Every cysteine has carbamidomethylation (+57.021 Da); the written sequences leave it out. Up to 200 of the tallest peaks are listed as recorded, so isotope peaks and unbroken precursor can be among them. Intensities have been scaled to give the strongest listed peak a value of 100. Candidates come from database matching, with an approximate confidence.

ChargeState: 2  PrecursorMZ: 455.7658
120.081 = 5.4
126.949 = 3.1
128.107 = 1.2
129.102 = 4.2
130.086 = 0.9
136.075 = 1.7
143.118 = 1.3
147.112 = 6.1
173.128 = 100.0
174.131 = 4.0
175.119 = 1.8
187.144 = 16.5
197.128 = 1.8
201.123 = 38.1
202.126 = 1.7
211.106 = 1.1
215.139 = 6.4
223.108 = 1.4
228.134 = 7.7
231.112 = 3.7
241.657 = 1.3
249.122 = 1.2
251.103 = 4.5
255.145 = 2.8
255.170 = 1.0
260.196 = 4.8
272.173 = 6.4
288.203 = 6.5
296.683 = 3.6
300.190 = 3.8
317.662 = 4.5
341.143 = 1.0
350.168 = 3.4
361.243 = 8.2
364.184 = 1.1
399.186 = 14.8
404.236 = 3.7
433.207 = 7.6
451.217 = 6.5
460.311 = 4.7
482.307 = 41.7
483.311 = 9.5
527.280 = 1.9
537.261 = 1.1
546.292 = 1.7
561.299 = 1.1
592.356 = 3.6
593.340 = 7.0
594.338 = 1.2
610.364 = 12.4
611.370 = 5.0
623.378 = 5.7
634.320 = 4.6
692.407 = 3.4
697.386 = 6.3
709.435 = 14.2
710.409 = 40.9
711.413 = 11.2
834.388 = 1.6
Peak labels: 129.102: y1-H2O; 130.086: y1-NH3; 136.075: immonium Y; 147.112: y1; 173.128: a2; 174.131: a2 isotope; 187.144: TI-CO internal; 197.128: TI-H2O internal; 201.123: b2; 202.126: b2 isotope; 215.139: TI internal; 223.108: SY-CO internal; 251.103: SY internal; 260.196: y2; 350.168: SYV internal; 361.243: y3; 364.184: LSY internal; 433.207: b4-H2O; 451.217: b4; 460.311: y4; 623.378: y5; 710.409: y6; 711.413: y6 isotope
Possible sequences:
1. SLSYVTIK (99%)
Mods: none | Mass error: -0.1 ppm | Intensity explained: 59% | Bond coverage: 6 of 7 | Measured neutral mass: 909.517 Da

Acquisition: For digestion, trypsin was used. How were the ions fragmented? By HCD.